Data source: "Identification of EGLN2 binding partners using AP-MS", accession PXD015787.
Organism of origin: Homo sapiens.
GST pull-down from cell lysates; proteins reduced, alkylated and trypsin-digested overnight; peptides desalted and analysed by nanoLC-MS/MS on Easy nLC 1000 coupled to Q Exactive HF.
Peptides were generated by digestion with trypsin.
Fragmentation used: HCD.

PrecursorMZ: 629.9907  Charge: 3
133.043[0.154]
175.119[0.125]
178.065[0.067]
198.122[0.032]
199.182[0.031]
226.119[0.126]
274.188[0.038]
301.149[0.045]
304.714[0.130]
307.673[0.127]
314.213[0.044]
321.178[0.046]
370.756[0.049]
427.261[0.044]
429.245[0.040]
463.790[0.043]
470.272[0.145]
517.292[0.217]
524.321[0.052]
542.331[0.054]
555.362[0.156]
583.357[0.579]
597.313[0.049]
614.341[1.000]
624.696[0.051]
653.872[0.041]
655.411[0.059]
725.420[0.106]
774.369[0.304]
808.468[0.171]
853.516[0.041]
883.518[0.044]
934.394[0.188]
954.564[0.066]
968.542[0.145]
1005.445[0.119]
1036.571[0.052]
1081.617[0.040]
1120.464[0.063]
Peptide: KGDKILLN[+0.9840]AC[+57.0215]C[+57.0215]PGWVR
Assignment confidence: 99%
Molecular formula: C82H134N24O23S2
Calculated mass: 1886.9495 Da
Precursor mass error: +0.4 ppm
Share of listed intensity explained: 56%
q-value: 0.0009
Species: Homo sapiens
Precursor neutral mass: 1886.950 Da
Ion assignments:
133.043  C(cam) immonium
175.119  y1+
274.188  y2+
301.149  b3+
307.673  y5++
429.245  b4+
517.292  y4+
524.321  b5-H2O+
542.331  b5+
597.313  y5-NH3+
614.341  y5+
655.411  b6+
774.369  y6+
883.518  b8+
934.394  y7+
954.564  b9+
1005.445  y8+
1120.464  y9+